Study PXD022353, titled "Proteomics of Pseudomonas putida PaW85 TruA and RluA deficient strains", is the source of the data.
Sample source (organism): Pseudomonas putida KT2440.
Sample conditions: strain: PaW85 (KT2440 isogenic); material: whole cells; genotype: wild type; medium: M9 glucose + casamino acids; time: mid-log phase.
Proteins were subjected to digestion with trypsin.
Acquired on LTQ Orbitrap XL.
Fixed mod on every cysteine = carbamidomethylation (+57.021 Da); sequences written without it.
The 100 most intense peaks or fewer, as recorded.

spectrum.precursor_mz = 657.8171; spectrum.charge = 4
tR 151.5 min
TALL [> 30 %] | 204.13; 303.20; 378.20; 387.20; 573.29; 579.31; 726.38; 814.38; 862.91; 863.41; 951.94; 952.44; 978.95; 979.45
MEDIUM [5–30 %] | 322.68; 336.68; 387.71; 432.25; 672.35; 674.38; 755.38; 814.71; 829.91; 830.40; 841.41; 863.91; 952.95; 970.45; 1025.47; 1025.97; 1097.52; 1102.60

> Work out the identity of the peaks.
204.13 y(2) +GK; 303.20 y(3) +V; 432.25 y(4) +E; 579.31 y(5) +F; 726.38 y(6) +F; 841.41 y(7) +D; 970.45 y(8) +E; 814.38 y(14)++; 862.91 y(15)++ +P; 978.95 y(17)++ +TM; 573.29 b(5); 672.35 b(6) +V; 336.68 b(6)++; 387.20 b(7)++ +T; 829.91 b(15)++; 951.94 b(17)++ +ED; 1025.47 b(18)++ +F; 378.20 b(7)-H2O++; 387.71 b(7)++ isotope; 863.41 y(15)++ isotope; 863.91 y(15)++ 2nd isotope; 952.44 b(17)++ isotope; 979.45 y(17)++ isotope; 1025.97 b(18)++ isotope

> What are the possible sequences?
1. GIQHHVTMPSRDALDEDFFEVGK, strong, 95%